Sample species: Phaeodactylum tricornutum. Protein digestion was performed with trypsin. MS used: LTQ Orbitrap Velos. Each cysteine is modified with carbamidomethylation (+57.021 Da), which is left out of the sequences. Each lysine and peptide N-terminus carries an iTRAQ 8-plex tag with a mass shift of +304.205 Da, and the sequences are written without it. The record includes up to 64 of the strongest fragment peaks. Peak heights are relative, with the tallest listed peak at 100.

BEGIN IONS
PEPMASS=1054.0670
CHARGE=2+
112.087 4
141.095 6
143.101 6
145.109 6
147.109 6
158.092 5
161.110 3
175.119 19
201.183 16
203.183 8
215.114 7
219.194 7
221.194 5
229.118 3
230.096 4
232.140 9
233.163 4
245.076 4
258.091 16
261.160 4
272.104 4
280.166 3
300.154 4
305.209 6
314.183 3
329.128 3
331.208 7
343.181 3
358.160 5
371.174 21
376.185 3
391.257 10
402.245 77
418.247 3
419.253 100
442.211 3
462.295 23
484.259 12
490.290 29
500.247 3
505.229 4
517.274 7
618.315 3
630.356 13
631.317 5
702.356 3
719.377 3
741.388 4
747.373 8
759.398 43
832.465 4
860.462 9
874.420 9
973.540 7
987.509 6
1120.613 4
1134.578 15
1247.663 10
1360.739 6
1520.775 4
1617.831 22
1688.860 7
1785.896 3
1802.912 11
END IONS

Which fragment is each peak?
175.12 = y1 | 232.14 = y2 | 331.21 = y3 | 402.25 = y4 | 517.27 = y5 | 630.36 = y6 | 759.40 = y7 | 874.42 = y8 | 987.51 = y9 | 1134.58 = y10 | 1247.66 = y11 | 1360.74 = y12 | 1520.78 = y13 | 1617.83 = y14 | 1688.86 = y15 | 419.25 = b1 | 490.29 = b2 | 747.37 = b4 | 860.46 = b5 | 973.54 = b6 | 1120.61 = b7 | 158.09 = y1-NH3 | 215.11 = y2-NH3 | 314.18 = y3-NH3 | 500.25 = y5-NH3 | 741.39 = y7-H2O | 391.26 = a1 | 462.30 = a2 | 719.38 = a4 | 832.47 = a5 | 229.12 = int. ID | 230.10 = int. PC-CO | 233.16 = int. IF-CO | 245.08 = int. DE | 258.09 = int. PC | 261.16 = int. IF | 300.15 = int. IDA | 329.13 = int. APC | 358.16 = int. IDE | 371.17 = int. PCI | 376.19 = int. FID | 442.21 = int. APCI | 484.26 = int. PCII | 505.23 = int. FIDE | 112.09 = R-NH3 immonium

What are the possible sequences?
NAPCIIFIDEIDAVGR
Chance of being right: 0.99

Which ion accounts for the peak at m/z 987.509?
The signal at m/z 987.509 is annotated y9: the last 9 residues (IDEIDAVGR), charge 1+.

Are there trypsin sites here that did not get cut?
No missed sites.